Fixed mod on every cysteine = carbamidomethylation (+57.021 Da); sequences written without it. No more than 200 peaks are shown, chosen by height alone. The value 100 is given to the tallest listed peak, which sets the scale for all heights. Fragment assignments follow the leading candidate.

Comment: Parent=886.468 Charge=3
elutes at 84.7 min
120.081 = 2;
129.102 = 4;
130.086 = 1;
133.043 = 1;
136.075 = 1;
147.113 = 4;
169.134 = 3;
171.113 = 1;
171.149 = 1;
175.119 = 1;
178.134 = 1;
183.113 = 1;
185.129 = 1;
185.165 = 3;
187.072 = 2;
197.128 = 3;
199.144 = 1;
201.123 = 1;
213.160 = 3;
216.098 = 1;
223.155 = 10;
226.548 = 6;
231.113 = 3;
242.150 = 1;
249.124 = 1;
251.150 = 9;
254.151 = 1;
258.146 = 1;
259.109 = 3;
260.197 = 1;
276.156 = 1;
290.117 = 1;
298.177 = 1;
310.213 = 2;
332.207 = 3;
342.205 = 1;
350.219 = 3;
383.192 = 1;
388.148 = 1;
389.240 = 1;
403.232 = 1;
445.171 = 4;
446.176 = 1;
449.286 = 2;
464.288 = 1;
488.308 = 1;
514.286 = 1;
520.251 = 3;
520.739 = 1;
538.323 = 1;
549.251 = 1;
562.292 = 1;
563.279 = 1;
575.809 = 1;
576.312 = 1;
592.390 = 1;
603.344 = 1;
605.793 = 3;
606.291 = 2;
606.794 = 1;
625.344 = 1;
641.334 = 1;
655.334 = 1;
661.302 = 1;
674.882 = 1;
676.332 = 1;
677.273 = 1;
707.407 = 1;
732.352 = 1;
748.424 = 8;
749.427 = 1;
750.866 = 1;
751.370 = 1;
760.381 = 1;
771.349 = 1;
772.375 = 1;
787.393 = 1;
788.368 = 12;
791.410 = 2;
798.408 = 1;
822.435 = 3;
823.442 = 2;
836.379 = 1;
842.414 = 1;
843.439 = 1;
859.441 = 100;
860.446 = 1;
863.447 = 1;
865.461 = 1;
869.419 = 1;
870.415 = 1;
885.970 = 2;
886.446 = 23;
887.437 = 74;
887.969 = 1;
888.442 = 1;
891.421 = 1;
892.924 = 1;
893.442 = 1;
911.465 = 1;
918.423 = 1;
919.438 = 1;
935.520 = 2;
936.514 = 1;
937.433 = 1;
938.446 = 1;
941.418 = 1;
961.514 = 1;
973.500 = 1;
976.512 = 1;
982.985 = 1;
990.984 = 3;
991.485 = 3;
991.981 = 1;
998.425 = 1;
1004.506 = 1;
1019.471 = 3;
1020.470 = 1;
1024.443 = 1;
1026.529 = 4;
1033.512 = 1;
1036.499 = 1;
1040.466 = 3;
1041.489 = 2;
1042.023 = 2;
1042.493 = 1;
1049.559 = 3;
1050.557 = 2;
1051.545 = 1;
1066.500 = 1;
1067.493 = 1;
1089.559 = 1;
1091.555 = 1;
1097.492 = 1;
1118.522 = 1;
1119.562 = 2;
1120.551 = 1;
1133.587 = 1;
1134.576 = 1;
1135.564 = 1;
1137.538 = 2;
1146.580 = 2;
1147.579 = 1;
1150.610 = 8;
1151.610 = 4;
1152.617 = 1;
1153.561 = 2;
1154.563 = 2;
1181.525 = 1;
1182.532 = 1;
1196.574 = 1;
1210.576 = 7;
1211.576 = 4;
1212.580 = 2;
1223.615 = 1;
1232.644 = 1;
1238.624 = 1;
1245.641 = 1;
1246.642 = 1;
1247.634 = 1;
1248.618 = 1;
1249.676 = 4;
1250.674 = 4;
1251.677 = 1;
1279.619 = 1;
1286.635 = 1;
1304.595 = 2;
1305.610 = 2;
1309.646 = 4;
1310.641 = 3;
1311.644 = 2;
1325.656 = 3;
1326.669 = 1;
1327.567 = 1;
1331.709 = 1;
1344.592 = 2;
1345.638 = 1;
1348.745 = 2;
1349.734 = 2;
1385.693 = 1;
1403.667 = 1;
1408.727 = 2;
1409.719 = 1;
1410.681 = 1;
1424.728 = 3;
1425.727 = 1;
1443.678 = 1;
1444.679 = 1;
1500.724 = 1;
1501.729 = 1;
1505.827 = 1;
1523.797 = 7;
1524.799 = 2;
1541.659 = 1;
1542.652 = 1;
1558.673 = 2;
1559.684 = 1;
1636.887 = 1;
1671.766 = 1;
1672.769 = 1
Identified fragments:
- 1150.61: y10
- 1210.58: b11
- 1151.61: y10 M+1
- 1249.68: y11
- 129.10: y1-H2O
- 1309.65: b12
- 147.11: y1
- 1250.67: y11 M+1
- 1211.58: b11 M+1
- 213.16: b2
- 1049.56: y9
- 822.44: y7
- 1310.64: b12 M+1
- 605.79: b11^2
- 185.17: a2
- 1040.47: b9
- 120.08: Imm-F
- 935.52: y8
- 1348.75: y12
- 1050.56: y9 M+1
- 606.29: b11^2 M+1
- 1154.56: b10 M+1
- 1408.73: b13
- 1212.58: b11 M+2
- 1146.58: b11-CH4SO
- 823.44: y7 M+1
- 1153.56: b10
- 1311.64: b12 M+2
- 575.81: y10^2
- 1409.72: b13 M+1
- 130.09: y1-NH3
- 1152.62: y10 M+2
- 1247.63: b23-NH3^2
- 1245.64: b12-CH4SO
- 1133.59: y10-NH3
- 1251.68: y11 M+2
- 1033.51: b19^2
- 625.34: y11^2
- 707.41: y6
- 1246.64: b12-CH4SO M+1
- 260.20: y2
- 464.29: y4
- 576.31: y10^2 M+1
- 674.88: y12^2
- 1232.64: y11-NH3
- 520.74: b9^2
- 1089.56: b10-CH4SO
- 1331.71: y12-NH3
- 606.79: b11^2 M+2
- 655.33: b12^2
- 1147.58: b11-CH4SO M+1
- 342.21: LLD internal
Sequence: VLLDAHM[Oxidation]DEIGVVVTNIDDKGFLK
Chance of being right: 99%
Modified residues: oxidation on M7; Monoisotopic mass: 2656.3782 Da; Backbone bonds with an ion: 15 of 23; Protein: Peptidase family protein (Ferpe_1936, H9UEP2); Protein positions: 57-80; Order not shown by the fragments: V1-L2, L3-E9, G21-F22
Looks chimeric with: VTSKECDFGILMCGTGIGMSIAANK, charge 3, m/z 887.42; its peaks: b2 201.12, y4 403.23, y6 603.34, y8 791.41, y10 961.51, b9 1024.44, y13 1279.62

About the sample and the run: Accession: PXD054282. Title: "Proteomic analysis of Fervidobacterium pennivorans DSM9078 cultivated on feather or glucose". The analysed material came from Fervidobacterium pennivorans DSM 9078. Experimental condition: strain: DSM 9078; genome: CP003260. The enzyme used for digestion was trypsin. These spectra were measured on Orbitrap Exploris 480.